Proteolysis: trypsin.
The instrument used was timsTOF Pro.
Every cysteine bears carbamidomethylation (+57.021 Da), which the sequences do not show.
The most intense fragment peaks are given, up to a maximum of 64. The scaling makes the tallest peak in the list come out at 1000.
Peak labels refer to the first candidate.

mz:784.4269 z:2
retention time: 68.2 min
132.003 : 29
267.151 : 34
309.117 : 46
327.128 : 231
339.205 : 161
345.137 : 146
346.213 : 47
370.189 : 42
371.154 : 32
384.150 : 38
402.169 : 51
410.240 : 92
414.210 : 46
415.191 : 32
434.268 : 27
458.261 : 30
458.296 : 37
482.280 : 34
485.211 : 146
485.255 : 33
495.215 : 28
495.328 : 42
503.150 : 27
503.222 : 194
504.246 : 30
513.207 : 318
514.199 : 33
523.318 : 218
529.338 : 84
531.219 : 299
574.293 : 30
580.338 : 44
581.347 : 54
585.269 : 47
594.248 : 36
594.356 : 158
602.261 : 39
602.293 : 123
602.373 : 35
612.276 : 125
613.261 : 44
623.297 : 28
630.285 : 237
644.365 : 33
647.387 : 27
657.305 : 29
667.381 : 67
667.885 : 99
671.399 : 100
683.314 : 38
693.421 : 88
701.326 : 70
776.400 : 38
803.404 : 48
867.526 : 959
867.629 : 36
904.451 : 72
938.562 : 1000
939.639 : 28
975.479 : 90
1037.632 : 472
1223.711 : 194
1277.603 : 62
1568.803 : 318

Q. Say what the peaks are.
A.
458.296 y4
529.338 y5
671.399 y7
867.526 y9
434.268 y9 2+
938.562 y10
1037.632 y11
1223.711 y12
345.137 b3
531.219 b4
630.285 b5
701.326 b6
667.381 y13-H2O 2+
327.128 b3-H2O
513.207 b4-H2O
514.199 b4-NH3
612.276 b5-H2O
613.261 b5-NH3
683.314 b6-H2O
503.222 a4
602.293 a5
410.240 PVAAA internal
414.210 QWV internal
523.318 PVAAAI internal
667.885 y13-H2O 2+ isotope

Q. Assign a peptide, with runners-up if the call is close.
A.
  ESQWVAPVAAAIPTK: fairly confident, 90%
  ESQWVAPVAAALPTK: doubtful, 10%
Mass alone cannot separate the I and L versions.